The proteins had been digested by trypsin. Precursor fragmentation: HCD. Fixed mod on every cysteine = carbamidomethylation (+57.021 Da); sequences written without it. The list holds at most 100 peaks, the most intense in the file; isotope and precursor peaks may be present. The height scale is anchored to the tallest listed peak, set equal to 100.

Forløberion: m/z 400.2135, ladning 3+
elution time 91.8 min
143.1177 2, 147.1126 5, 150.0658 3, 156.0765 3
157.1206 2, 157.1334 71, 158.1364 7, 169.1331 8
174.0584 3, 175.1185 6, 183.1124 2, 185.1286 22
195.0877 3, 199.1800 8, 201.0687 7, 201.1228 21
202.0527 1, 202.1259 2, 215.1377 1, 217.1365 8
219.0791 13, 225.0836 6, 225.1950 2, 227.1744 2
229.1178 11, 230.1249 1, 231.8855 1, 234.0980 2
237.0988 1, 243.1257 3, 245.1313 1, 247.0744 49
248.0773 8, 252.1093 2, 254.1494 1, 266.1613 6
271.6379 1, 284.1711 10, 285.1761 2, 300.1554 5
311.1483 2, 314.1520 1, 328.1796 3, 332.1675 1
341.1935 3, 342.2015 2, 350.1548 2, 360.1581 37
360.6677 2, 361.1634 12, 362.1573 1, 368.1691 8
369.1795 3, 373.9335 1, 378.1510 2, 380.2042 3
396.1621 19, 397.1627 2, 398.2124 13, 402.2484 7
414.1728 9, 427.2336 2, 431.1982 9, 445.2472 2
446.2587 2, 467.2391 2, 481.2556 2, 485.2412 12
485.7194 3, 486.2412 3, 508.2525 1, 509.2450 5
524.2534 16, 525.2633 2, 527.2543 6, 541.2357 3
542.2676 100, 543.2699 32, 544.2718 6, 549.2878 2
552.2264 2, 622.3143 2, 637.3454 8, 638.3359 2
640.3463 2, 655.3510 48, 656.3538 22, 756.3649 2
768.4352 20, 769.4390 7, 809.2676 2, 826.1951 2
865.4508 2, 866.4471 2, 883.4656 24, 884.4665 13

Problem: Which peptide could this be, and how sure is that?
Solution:
1. ALMDLLGSGGHK (confidence 0.99)

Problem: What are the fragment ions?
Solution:
mz,ion
147.1126,y1
284.1711,y2
341.1935,y3
398.2124,y4
485.2412,y5
243.1257,y5 2+
542.2676,y6
271.6379,y6 2+
655.3510,y7
328.1796,y7 2+
768.4352,y8
883.4656,y9
185.1286,b2
431.1982,b4
266.1613,y2-H2O
380.2042,y4-H2O
467.2391,y5-H2O
524.2534,y6-H2O
637.3454,y7-H2O
865.4508,y9-H2O
157.1334,a2
195.0877,int. GH
199.1800,int. LL-CO
201.1228,int. DL-CO
217.1365,int. LM-CO
219.0791,int. MD-CO
227.1744,int. LL
229.1178,int. DL
245.1313,int. LM
247.0744,int. MD
252.1093,int. GGH
342.2015,int. DLL
360.1581,int. LMD
158.1364,a2 M+1
202.1259,int. DL-CO M+1
248.0773,int. MD M+1
285.1761,y2 M+1
361.1634,int. LMD M+1
486.2412,y5 M+1
543.2699,y6 M+1
544.2718,y6 M+2
656.3538,y7 M+1
769.4390,y8 M+1
866.4471,y9-H2O M+1
884.4665,y9 M+1

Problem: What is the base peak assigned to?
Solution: m/z 542.2676 = y6; the last 6 residues (GSGGHK), charge 1+.

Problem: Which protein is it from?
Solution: UDP-glucose 4-epimerase (capE, Q6MME2, Bdellovibrio bacteriovorus), residues 240 to 251.

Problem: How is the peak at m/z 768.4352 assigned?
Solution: The ion y8 accounts for m/z 768.4352: the last 8 residues (LLGSGGHK), charge 1+.